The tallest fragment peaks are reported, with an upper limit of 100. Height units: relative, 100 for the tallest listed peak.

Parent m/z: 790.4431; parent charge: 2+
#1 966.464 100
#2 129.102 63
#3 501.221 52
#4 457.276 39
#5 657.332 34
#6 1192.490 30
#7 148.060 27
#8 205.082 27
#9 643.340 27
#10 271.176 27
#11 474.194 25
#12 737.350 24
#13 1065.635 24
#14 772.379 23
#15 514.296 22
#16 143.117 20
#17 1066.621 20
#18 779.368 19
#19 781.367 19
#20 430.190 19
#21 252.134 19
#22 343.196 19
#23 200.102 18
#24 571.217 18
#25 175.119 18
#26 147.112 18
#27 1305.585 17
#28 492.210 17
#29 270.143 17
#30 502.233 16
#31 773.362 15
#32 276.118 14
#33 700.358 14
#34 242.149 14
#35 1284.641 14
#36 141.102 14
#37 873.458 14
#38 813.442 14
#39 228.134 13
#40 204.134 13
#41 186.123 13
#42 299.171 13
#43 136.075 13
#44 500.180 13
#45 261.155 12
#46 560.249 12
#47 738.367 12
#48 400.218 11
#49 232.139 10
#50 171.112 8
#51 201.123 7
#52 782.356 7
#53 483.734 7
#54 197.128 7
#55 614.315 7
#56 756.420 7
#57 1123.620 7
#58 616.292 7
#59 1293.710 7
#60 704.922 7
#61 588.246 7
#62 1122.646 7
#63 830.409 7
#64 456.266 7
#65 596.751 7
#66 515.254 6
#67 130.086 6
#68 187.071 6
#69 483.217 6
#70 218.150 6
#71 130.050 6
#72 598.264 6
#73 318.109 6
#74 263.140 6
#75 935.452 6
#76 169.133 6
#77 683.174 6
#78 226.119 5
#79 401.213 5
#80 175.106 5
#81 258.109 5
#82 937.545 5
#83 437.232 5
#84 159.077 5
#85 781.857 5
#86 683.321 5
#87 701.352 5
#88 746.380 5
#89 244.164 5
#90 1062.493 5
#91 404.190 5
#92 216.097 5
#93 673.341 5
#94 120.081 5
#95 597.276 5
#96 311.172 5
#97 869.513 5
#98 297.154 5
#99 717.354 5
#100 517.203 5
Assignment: [Carbamidomethyl]-TKNNPVLIGEPGVGK
Estimated confidence: 80%
Next best: TK[Carbamidomethyl]NNPVLIGEPGVGK (prob. 5%)
Fragment ions under the best match: y_1-H2O (129.102), y_5 (457.276), y_7 (643.340), y_11 (1065.635), y_4-NH3 (343.196), y_1 (147.112), b_2-NH3 (270.143), y_2 (204.134), y_2-H2O (186.123), y_8 (756.420), b_10 (1123.620), y_13 (1293.710), b_4 (515.254), y_1-NH3 (130.086), b_3 (401.213), b_8 (937.545), b_1 (159.077), y_9 (869.513)

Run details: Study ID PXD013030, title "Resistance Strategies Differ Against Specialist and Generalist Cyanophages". Sample details: organism: Synechococcus; treatment: cyanophage infection. enzyme=trypsin. Instrument: Q Exactive, HCD.